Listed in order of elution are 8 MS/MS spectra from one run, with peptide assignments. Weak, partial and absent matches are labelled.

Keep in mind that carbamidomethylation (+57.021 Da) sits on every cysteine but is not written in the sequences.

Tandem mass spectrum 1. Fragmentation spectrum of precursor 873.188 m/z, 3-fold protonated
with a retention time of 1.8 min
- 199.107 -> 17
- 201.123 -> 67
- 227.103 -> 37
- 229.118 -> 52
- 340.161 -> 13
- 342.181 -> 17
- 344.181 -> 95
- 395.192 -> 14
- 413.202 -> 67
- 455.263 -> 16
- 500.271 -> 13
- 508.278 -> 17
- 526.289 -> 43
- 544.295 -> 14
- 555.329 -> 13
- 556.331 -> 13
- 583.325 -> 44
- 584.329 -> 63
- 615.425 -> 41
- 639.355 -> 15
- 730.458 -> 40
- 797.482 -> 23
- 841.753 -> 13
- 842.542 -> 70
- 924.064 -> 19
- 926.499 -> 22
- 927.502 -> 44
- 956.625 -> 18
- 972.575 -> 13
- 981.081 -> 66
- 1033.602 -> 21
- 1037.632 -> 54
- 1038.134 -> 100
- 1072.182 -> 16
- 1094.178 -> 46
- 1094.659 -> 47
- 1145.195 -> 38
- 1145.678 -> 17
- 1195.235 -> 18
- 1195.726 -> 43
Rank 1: no confident match

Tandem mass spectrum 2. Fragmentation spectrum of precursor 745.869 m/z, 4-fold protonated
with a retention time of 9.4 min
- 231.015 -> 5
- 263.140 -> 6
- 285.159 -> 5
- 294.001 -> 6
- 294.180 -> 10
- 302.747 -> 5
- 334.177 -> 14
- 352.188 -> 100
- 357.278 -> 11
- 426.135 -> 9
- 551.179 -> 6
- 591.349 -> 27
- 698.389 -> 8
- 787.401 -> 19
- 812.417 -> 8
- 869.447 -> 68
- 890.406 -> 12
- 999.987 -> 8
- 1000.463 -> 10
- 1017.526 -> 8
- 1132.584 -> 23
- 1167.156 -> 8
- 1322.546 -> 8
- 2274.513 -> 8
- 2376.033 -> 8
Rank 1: ELRDALNGIM(ox)DYLQESVGTHMPSIFK (likely) / ELRDALNGIMDYLQESVGTHM(ox)PSIFK (long shot)
The peaks do not settle the modification site.
Fragment assignments under the best match:
- 231.015 -> 5 ?
- 263.140 -> 6 ?
- 285.159 -> 5 ?
- 294.001 -> 6 ?
- 294.180 -> 10 y2
- 302.747 -> 5 ?
- 334.177 -> 14 ?
- 352.188 -> 100 ?
- 357.278 -> 11 ?
- 426.135 -> 9 internal M(ox)DY
- 551.179 -> 6 ?
- 591.349 -> 27 y5
- 698.389 -> 8 b6
- 787.401 -> 19 y14^2
- 812.417 -> 8 b7
- 869.447 -> 68 b8
- 890.406 -> 12 ?
- 999.987 -> 8 y17^2
- 1000.463 -> 10 ?
- 1017.526 -> 8 y9
- 1132.584 -> 23 ?
- 1167.156 -> 8 ?
- 1322.546 -> 8 ?
- 2274.513 -> 8 ?
- 2376.033 -> 8 ?

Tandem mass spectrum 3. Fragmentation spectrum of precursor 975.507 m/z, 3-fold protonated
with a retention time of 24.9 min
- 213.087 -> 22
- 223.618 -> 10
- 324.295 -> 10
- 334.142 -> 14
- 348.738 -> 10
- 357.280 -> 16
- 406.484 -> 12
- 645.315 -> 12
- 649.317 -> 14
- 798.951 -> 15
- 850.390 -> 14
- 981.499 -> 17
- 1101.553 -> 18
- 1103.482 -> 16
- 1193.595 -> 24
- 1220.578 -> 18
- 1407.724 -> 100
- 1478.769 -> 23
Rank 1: VSSDFISNPSSVIIAPDLTFTLENMVK (toss-up)
Fragment assignments:
- 213.087 -> 22 internal PD
- 223.618 -> 10 ?
- 324.295 -> 10 ?
- 334.142 -> 14 ?
- 348.738 -> 10 ?
- 357.280 -> 16 ?
- 406.484 -> 12 ?
- 645.315 -> 12 ?
- 649.317 -> 14 b6
- 798.951 -> 15 ?
- 850.390 -> 14 b8
- 981.499 -> 17 y8
- 1101.553 -> 18 ?
- 1103.482 -> 16 b11-18
- 1193.595 -> 24 ?
- 1220.578 -> 18 b12
- 1407.724 -> 100 y12
- 1478.769 -> 23 y13

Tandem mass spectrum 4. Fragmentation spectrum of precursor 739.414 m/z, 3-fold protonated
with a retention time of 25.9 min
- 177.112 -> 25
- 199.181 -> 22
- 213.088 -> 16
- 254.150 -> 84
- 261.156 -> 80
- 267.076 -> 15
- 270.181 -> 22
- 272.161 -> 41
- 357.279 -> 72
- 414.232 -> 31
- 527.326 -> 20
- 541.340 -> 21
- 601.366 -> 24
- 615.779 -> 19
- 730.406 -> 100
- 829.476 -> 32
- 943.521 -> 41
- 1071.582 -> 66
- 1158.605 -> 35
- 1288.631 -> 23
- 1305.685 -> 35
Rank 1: ASLIGSIGVIFSGANVENLLNK (very likely)
PTMs: none; Calculated mass: 2215.2212 Da
Fragment assignments:
- 177.112 -> 25 ?
- 199.181 -> 22 ?
- 213.088 -> 16 ?
- 254.150 -> 84 b3-18
- 261.156 -> 80 y2
- 267.076 -> 15 ?
- 270.181 -> 22 internal IGV
- 272.161 -> 41 b3
- 357.279 -> 72 ?
- 414.232 -> 31 ?
- 527.326 -> 20 ?
- 541.340 -> 21 ?
- 601.366 -> 24 y5
- 615.779 -> 19 ?
- 730.406 -> 100 y6
- 829.476 -> 32 y7
- 943.521 -> 41 y8
- 1071.582 -> 66 y10
- 1158.605 -> 35 y11
- 1288.631 -> 23 ?
- 1305.685 -> 35 y12

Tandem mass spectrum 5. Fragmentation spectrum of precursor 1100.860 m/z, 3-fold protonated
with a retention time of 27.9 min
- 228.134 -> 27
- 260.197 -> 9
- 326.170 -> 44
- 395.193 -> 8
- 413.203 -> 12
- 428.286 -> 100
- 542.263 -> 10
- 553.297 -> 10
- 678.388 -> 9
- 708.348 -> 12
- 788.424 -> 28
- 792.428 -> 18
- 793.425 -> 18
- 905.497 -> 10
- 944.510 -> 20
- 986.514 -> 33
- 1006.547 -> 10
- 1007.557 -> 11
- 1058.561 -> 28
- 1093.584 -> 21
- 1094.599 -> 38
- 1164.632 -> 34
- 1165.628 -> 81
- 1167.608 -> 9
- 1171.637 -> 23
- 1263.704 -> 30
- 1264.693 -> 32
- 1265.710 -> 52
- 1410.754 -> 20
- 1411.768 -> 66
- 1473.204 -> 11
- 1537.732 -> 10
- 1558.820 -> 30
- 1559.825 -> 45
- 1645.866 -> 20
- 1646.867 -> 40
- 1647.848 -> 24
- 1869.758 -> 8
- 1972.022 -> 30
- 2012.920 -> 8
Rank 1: NIECEDIEEIEAHAYDVVLNGVELGGGSIR (toss-up)
Fragment assignments:
- 228.134 -> 27 b2
- 260.197 -> 9 ?
- 326.170 -> 44 ?
- 395.193 -> 8 ?
- 413.203 -> 12 ?
- 428.286 -> 100 ?
- 542.263 -> 10 ?
- 553.297 -> 10 ?
- 678.388 -> 9 ?
- 708.348 -> 12 ?
- 788.424 -> 28 y8
- 792.428 -> 18 ?
- 793.425 -> 18 ?
- 905.497 -> 10 ?
- 944.510 -> 20 y10
- 986.514 -> 33 ?
- 1006.547 -> 10 ?
- 1007.557 -> 11 ?
- 1058.561 -> 28 y11
- 1093.584 -> 21 ?
- 1094.599 -> 38 ?
- 1164.632 -> 34 ?
- 1165.628 -> 81 ?
- 1167.608 -> 9 ?
- 1171.637 -> 23 y12
- 1263.704 -> 30 ?
- 1264.693 -> 32 ?
- 1265.710 -> 52 ?
- 1410.754 -> 20 ?
- 1411.768 -> 66 ?
- 1473.204 -> 11 ?
- 1537.732 -> 10 ?
- 1558.820 -> 30 ?
- 1559.825 -> 45 ?
- 1645.866 -> 20 ?
- 1646.867 -> 40 ?
- 1647.848 -> 24 y16
- 1869.758 -> 8 ?
- 1972.022 -> 30 ?
- 2012.920 -> 8 ?

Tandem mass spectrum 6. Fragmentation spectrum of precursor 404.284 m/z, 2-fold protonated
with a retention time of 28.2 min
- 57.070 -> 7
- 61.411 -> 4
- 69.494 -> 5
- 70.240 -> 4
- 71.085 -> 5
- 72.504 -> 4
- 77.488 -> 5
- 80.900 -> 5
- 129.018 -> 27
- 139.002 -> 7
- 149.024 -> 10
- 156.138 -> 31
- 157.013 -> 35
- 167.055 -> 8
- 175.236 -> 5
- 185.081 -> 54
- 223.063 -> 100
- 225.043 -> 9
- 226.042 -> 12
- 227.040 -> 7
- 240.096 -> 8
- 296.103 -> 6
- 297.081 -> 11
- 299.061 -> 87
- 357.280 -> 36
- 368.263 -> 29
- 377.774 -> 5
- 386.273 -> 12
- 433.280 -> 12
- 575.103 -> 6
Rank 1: unidentified

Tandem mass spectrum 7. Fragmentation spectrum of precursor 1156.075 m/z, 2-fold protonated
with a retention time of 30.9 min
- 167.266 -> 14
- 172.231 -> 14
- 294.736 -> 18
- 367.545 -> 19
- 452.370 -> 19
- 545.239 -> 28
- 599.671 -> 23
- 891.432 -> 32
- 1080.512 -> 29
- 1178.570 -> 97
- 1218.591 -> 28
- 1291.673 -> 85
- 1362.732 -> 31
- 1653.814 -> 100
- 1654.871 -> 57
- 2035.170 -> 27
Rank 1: AIECAIYQAISTVESQVCLR (very likely)
PTMs: only the fixed ones; Calculated mass: 2310.1348 Da
Fragment assignments:
- 167.266 -> 14 ?
- 172.231 -> 14 ?
- 294.736 -> 18 ?
- 367.545 -> 19 ?
- 452.370 -> 19 ?
- 545.239 -> 28 b5
- 599.671 -> 23 ?
- 891.432 -> 32 y7
- 1080.512 -> 29 ?
- 1178.570 -> 97 y10
- 1218.591 -> 28 ?
- 1291.673 -> 85 y11
- 1362.732 -> 31 y12
- 1653.814 -> 100 y14
- 1654.871 -> 57 ?
- 2035.170 -> 27 ?

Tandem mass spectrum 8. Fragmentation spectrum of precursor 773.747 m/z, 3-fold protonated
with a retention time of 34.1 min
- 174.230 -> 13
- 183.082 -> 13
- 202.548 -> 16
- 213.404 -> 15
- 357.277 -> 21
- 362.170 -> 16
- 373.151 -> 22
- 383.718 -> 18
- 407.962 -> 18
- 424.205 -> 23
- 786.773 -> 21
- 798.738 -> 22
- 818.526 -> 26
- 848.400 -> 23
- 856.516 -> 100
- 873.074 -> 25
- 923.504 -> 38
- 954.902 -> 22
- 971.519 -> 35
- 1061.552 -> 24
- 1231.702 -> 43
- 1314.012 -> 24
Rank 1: TPYIADWIQFLEPVKEELK (toss-up)
Fragment assignments:
- 174.230 -> 13 ?
- 183.082 -> 13 ?
- 202.548 -> 16 ?
- 213.404 -> 15 ?
- 357.277 -> 21 ?
- 362.170 -> 16 b3
- 373.151 -> 22 ?
- 383.718 -> 18 ?
- 407.962 -> 18 ?
- 424.205 -> 23 ?
- 786.773 -> 21 ?
- 798.738 -> 22 ?
- 818.526 -> 26 ?
- 848.400 -> 23 ?
- 856.516 -> 100 ?
- 873.074 -> 25 ?
- 923.504 -> 38 ?
- 954.902 -> 22 ?
- 971.519 -> 35 ?
- 1061.552 -> 24 ?
- 1231.702 -> 43 y10
- 1314.012 -> 24 ?

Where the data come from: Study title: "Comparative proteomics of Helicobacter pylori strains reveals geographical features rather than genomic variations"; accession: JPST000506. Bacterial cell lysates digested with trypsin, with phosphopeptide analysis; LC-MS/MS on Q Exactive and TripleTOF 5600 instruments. Sample details: organism: Helicobacter pylori. Proteins were proteolysed with trypsin.